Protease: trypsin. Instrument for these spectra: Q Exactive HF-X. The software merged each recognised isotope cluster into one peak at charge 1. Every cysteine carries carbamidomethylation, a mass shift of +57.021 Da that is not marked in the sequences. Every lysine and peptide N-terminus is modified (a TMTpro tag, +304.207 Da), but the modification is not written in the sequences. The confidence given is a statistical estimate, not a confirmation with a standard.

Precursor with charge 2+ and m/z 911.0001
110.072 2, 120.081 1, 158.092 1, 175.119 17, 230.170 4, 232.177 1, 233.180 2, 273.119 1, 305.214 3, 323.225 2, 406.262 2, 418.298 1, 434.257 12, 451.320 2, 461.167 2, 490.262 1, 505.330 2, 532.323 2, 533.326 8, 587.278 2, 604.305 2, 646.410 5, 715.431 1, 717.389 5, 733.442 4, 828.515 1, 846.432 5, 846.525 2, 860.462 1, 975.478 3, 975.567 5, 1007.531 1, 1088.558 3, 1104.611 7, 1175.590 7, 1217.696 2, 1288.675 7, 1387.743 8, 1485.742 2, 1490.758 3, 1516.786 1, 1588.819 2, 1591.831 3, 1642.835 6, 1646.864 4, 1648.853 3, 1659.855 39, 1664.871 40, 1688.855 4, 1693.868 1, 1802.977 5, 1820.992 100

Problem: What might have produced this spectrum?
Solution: EVLSLEEINSLDR
Confidence in the match: 99%
Alternative assignments: -

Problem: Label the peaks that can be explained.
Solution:
1820.992: precursor
175.119: y1
434.257: b1
533.326: b2
1387.743: y12
1175.590: y10
1104.611: b7
1288.675: y11
646.410: b3
717.389: y6
975.567: b6
846.432: y7
733.442: b4
305.214: tag ion
1088.558: y9
975.478: y8
1217.696: b8
406.262: a1
846.525: b5
604.305: y5
505.330: a2
587.278: y5-NH3
273.119: y2-NH3
828.515: b5-H2O
158.092: y1-NH3
490.262: y4
715.431: b4-H2O

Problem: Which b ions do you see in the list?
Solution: b1, b2, b3, b4, b5, b6, b7 and b8.

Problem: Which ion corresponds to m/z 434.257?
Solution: Peak at m/z 434.257, assigned b1: the first residue (E), charge 1+.

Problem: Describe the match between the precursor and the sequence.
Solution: With a calculated m/z of 910.9999, the error comes to +0.2 ppm.